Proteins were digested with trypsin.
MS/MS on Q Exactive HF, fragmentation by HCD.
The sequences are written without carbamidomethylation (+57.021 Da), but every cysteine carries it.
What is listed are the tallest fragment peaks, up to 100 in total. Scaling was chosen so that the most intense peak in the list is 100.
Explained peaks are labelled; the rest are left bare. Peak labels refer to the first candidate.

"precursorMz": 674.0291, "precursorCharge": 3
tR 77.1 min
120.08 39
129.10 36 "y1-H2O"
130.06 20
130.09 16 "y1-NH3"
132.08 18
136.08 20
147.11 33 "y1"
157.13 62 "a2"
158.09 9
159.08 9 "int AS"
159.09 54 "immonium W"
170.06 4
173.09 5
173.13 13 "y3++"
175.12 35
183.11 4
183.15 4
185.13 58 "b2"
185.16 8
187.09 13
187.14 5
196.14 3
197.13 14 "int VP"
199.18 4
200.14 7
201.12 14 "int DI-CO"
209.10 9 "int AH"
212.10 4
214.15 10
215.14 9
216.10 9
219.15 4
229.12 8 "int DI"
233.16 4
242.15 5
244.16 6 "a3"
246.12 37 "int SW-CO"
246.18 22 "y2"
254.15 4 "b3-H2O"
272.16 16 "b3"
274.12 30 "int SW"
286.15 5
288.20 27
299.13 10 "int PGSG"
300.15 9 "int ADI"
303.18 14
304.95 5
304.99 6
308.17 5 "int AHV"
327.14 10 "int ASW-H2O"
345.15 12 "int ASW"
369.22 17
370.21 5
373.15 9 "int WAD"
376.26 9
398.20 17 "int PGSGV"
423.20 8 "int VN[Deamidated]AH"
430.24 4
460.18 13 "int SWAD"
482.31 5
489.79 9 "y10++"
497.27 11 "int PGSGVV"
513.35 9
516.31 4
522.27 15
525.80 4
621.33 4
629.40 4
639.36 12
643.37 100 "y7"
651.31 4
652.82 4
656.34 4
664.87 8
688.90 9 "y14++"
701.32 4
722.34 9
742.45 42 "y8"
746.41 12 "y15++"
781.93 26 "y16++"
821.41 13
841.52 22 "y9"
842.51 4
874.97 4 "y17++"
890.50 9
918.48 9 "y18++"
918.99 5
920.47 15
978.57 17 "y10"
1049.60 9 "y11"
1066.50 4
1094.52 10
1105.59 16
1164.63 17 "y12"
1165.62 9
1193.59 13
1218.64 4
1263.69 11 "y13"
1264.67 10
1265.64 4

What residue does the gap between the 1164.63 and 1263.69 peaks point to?
For a gap of 99.06, the match is valine (V), with residue mass 99.07.

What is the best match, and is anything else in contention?
IASWADIVN[Deamidated]AHVVPGSGVVK
How sure: 98%
Next best: nothing close

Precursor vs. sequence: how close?
The calculated m/z equals 674.0336; accordingly, the error equals -6.7 ppm.